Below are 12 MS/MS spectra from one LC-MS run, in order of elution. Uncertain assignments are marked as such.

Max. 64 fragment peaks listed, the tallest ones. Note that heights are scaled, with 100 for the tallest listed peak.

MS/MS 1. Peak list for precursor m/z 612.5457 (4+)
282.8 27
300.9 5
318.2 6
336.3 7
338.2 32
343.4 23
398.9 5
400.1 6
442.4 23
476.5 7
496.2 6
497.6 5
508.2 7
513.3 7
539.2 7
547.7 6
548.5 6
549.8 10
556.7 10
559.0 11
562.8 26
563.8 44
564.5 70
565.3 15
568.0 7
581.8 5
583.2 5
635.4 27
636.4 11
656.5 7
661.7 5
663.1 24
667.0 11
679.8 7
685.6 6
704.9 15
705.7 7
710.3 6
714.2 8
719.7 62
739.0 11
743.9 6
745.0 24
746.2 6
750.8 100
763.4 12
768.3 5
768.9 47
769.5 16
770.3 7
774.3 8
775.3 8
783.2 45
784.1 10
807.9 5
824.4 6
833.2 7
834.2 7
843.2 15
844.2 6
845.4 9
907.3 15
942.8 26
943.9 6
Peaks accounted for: 750.8 y18^3, 564.5 y4, 783.2 y13^2, 338.2 y2, 282.8 y4^2, 635.4 y5, 942.8 b16^2, 442.4 b7^2, 769.5 b13-18^2, 565.3 y4 M+1, 704.9 y17^3 or b12-18^2, 907.3 b15^2, 843.2 b14^2, 763.4 y6, 636.4 y5 M+1, 656.5 b11^2, 336.3 b3
Best hit: VVHLYRN(deam)GKDQDEEQAPEYR
Certainty: likely, 80%
Also possible: VVHLYR(cit)NGKDQDEEQAPEYR - unlikely, 10%; VVHLYRNGKDQ(deam)DEEQAPEYR - unlikely, 5%

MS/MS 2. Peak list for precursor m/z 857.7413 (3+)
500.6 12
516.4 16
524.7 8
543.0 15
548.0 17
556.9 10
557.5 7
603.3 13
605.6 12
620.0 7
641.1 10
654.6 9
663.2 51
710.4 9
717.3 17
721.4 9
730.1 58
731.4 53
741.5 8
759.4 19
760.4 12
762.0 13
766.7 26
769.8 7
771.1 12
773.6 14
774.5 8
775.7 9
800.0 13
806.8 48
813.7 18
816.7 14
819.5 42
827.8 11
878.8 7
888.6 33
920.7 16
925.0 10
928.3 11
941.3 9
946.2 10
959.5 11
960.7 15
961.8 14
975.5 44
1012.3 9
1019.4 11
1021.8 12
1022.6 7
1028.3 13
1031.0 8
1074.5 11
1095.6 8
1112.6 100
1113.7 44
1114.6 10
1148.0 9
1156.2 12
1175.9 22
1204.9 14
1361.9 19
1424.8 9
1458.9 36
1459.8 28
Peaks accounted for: 1112.6 b10, 730.1 y13^2, 731.4 y6, 663.2 b12^2, 806.8 b15^2, 1113.7 b10 M+1, 975.5 b9, 819.5 y22^3, 1458.9 y13, 888.6 b8, 1459.8 y13 M+1, 1175.9 y10, 1361.9 y12, 759.4 b7, 920.7 b17^2, 516.4 y4, 603.3 y5, 1028.3 b19^2, 762.0 y20^3, 605.6 b11^2, 1156.2 b21^2, 760.4 b7 M+1, 959.5 y8, 1074.5 y9, 556.9 b10^2, 1095.6 b10-17, 741.5 b7-18
Best hit: DTADRLSESHPDATDDLQSQQLK at M+1
Certainty: confident, 99%

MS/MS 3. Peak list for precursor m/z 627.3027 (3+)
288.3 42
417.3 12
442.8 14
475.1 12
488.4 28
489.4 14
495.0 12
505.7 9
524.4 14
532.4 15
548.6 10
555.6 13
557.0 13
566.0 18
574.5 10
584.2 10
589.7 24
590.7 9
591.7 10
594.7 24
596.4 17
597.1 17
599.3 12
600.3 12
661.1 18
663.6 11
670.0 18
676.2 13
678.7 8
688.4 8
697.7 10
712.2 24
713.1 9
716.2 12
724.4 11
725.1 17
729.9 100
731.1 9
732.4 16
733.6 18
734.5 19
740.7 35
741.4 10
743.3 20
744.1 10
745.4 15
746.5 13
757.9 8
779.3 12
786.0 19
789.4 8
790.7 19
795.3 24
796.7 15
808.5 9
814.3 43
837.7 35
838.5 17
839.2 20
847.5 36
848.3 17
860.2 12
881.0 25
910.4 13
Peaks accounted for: 729.9 b13-18^2, 288.3 y2, 847.5 y14^2, 790.7 y13^2, 733.6 y12^2, 732.4 y6, 796.7 b14^2, 532.4 y4, 495.0 y8^2, 574.5 b10^2
Best hit: ANNNDNTFKQISEDLR at M+1
Certainty: possible, 40%
Also possible: AN(deam)NNDNTFKQISEDLR - unlikely, 25%; ANNNDN(deam)TFKQISEDLR - unlikely, 10%; ANNN(deam)DNTFKQISEDLR - unlikely, 10%

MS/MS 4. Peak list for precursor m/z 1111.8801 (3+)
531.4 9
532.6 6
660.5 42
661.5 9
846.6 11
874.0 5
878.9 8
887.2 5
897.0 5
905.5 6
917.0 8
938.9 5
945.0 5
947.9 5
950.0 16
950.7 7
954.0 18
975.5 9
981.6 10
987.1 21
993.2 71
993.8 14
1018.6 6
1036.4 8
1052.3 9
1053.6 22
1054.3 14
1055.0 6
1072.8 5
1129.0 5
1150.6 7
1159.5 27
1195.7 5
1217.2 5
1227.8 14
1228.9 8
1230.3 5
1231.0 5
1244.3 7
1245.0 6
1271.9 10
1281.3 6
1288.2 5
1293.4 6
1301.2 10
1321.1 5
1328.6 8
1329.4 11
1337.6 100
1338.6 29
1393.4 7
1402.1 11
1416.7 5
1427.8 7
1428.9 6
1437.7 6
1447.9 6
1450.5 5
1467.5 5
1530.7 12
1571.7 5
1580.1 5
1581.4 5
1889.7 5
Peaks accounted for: 1337.6 b23^2, 660.5 y6, 954.0 y17^2, 1227.8 b10, 1054.3 y19^2 or b28^3, 846.6 y8, 1402.1 b24^2, 661.5 y6 M+1, 975.5 y9, 531.4 y5, 1228.9 b10 M+1, 1244.3 y22-18^2, 1427.8 b12, 1393.4 b24-18^2, 1428.9 b12 M+1, 1018.6 y18^2, 897.0 y16^2, 945.0 y17-18^2
Best hit: LQDETNQRLEAENNLAAYRQ(deam)EADEATLAR
Certainty: possible, 55%
Also possible: LQDETNQRLEAENN(deam)LAAYRQEADEATLAR - unlikely, 25%

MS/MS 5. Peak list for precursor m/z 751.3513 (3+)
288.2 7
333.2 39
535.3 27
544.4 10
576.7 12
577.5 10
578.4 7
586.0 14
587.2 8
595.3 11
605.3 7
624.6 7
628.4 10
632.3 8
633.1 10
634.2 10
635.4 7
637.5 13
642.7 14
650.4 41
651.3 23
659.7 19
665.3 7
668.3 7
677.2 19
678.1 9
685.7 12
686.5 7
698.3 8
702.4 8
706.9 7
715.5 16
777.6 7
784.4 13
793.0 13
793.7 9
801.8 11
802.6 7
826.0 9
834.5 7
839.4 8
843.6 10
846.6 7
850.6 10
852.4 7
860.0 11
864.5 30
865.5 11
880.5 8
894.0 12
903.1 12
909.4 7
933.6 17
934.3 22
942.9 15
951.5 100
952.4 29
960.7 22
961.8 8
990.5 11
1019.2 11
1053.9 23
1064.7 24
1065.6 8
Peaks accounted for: 951.5 y8, 650.4 y5, 333.2 y2, 864.5 y7, 952.4 y8 M+1, 535.3 y4, 1064.7 y9, 960.7 b18^2, 586.0 b11-18^2, 793.0 b15-18^2, 894.0 b17-18^2, 903.1 b17^2, 865.5 y7 M+1, 1019.2 y18^2, 850.6 b16-18^2, 1065.6 y9 M+1, 632.3 y5-18, 605.3 y10-18^2, 834.5 b8-17
Best hit: QSN(deam)SKYAASSYLSLTDSDWK
Certainty: likely, 65%
Also possible: Q(deam)SNSKYAASSYLSLTDSDWK - unlikely, 10%

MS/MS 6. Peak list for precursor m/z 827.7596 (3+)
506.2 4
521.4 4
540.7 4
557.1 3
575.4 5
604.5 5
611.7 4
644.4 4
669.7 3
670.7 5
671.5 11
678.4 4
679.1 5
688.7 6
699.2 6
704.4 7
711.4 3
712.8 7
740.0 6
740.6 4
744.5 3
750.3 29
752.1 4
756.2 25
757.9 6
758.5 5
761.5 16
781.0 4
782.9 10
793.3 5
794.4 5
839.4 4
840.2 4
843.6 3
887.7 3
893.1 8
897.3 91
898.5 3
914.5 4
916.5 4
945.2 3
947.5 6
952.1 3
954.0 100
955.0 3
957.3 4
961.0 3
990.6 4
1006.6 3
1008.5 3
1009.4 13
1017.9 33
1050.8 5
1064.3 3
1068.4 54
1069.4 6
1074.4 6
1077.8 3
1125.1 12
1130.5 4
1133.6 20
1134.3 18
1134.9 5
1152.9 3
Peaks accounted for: 954.0 y18^2, 897.3 y17^2, 1068.4 y20^2, 1017.9 y19^2, 1134.3 y21^2, 1009.4 y19-18^2 or y19-17^2, 1125.1 y21-18^2, 671.5 b6-17, 839.4 y7
Best hit: TLMTQIDGVNLAANSLVESN(deam)HPR
Certainty: possible, 50%
Also possible: TLMTQIDGVN(deam)LAANSLVESNHPR - unlikely, 20%; TLMTQIDGVNLAANSLVESNHPR at M+1 - unlikely, 20%

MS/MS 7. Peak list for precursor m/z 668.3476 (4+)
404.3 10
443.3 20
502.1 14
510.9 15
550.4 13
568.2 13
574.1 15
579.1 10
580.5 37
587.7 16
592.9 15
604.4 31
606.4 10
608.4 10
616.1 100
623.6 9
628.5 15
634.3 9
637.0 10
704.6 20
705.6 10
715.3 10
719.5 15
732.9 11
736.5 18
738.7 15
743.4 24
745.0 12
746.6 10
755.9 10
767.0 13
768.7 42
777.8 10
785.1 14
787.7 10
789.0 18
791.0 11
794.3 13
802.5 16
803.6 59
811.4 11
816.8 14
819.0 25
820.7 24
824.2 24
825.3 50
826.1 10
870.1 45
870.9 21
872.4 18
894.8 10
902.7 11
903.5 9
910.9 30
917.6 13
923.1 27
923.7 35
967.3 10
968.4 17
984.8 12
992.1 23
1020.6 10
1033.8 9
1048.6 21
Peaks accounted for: 992.1 b17^2, 1048.6 b18^2, 443.3 y4, 802.5 y7, 574.1 y5, 628.5 b10^2, 785.1 b13^2, 917.6 y8
Best hit: LLIEMEQRLEQGQAIDDLMPAQK at M+1
Certainty: possible, 50%

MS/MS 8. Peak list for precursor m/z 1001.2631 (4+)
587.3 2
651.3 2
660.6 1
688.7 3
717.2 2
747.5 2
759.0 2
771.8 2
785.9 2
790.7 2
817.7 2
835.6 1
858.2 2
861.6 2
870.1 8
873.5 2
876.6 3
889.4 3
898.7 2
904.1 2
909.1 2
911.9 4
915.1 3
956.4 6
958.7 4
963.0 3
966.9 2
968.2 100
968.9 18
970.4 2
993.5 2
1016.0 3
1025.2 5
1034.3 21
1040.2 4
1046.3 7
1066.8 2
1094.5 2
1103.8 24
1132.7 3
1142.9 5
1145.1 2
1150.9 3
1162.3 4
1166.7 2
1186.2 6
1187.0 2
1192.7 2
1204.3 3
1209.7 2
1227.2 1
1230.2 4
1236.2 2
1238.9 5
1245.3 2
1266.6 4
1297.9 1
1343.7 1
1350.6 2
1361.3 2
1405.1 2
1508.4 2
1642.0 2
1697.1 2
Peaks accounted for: 968.2 y19^2, 1103.8 y22^2, 1034.3 b18^2, 870.1 y17^2, 1046.3 y21^2, 898.7 b15^2
Best hit: FVPREEGPYEVEVTYDGVPVPGSPFSLEAVPPTKPSK at M+1
Certainty: unlikely, 15%
Also possible: FVPR(cit)EEGPYEVEVTYDGVPVPGSPFSLEAVPPTKPSK - unlikely, 15%

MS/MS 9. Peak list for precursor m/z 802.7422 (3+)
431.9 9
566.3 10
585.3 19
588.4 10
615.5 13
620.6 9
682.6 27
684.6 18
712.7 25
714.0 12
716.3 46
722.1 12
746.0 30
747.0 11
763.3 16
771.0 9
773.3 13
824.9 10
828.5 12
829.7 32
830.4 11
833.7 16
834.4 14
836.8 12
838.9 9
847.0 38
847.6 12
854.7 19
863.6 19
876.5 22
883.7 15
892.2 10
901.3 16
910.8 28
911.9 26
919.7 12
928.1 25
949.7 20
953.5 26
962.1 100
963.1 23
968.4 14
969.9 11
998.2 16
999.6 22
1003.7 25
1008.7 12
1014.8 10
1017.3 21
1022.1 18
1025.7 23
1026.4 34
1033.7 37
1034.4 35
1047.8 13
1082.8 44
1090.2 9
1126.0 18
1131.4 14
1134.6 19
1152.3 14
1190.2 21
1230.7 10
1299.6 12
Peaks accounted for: no ion series assigned
Best hit: unassigned

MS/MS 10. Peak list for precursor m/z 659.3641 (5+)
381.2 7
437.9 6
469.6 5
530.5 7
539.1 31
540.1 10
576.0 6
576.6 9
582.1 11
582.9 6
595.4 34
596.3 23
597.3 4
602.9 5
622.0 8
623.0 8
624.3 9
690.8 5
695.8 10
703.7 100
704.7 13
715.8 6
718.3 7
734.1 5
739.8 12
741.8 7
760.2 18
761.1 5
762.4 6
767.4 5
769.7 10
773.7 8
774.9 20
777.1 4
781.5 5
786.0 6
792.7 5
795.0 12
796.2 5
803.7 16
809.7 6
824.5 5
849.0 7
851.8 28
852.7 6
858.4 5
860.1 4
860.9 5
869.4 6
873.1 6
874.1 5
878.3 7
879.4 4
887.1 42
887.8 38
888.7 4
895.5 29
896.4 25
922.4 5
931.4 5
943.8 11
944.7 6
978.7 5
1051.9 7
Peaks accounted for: 703.7 y12^2, 887.1 b18^2, 595.4 y10^2, 539.1 y9^2, 851.8 b17^2, 774.9 b15^2, 760.2 y13^2, 943.8 b19^2, 582.1 y16^3, 624.3 y5
Best hit: VAAALTKAVEHLDDLPGALSELSDLHAHKLR at M+2
Certainty: probable, 90%

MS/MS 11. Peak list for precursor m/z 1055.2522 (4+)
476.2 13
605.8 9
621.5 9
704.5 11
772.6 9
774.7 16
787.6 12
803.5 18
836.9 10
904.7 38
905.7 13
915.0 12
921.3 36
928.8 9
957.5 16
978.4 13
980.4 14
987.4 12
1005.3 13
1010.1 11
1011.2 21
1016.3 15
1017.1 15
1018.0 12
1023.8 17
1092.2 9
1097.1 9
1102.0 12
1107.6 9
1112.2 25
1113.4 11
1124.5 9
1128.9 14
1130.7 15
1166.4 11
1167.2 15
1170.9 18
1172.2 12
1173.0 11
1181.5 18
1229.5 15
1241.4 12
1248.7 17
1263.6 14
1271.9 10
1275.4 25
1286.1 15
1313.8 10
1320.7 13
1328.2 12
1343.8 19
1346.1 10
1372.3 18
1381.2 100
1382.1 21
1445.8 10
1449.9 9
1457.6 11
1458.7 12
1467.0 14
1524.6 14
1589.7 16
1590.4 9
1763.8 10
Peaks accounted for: 1381.2 y24^2, 904.7 y8, 921.3 y24^3, 1275.4 y22^2, 1170.9 b10, 1181.5 y20^2, 803.5 y7, 1023.8 y9-18, 774.7 y13^2, 1286.1 y11, 905.7 y8 M+1, 704.5 y6, 1445.8 y25^2, 1271.9 b23^2, 621.5 b11^2, 928.8 b8, 772.6 a7
Best hit: NADEKELQEIASEPDSTHVYN(deam)VAEFDLMHTVVESLTR
Certainty: likely, 80%

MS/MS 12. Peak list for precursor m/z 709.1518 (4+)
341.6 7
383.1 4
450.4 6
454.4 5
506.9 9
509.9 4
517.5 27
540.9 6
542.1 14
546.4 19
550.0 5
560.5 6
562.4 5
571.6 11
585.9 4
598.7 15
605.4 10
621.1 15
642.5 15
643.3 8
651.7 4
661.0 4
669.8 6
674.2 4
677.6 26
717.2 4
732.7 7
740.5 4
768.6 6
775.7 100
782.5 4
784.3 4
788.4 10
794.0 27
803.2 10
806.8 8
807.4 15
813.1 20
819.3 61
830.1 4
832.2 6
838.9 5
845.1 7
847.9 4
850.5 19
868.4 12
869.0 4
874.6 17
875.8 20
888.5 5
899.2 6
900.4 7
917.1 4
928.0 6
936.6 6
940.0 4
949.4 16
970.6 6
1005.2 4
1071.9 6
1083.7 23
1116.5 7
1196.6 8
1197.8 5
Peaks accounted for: 775.7 y14^2, 819.3 y15^2, 794.0 y22^3, 517.5 y14^3, 677.6 y12^2, 1083.7 b11, 875.8 y16^2, 813.1 y23^3, 850.5 y24^3, 546.4 y15^3, 949.4 y17^2, 642.5 b13^2, 621.1 y11^2, 571.6 y10^2, 506.9 y9^2, 1196.6 b12, 936.6 b10, 454.4 b5, 1197.8 b12 M+1, 740.5 b15^2, 784.3 y7-18
Best hit: VIALGPTGVQFLSPVIVEIPHFASQGR at M+1
Certainty: possible, 60%
Also possible: VIALGPTGVQFLSPVIVEIPHFASQ(deam)GR - possible, 40%

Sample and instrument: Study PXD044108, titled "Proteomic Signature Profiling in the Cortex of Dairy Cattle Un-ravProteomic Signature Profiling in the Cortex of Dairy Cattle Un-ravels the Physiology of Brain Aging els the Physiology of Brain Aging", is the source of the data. The analysed material came from Bos taurus. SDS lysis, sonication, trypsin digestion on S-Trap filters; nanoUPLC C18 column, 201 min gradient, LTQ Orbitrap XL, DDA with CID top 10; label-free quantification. Recorded for this sample: material: brain cortex; health: healthy; treatment: aged (16-24 years). Digestion enzyme: trypsin. Precursor fragmentation: CID. Low-resolution MS/MS; allow 0.5 m/z on fragment masses.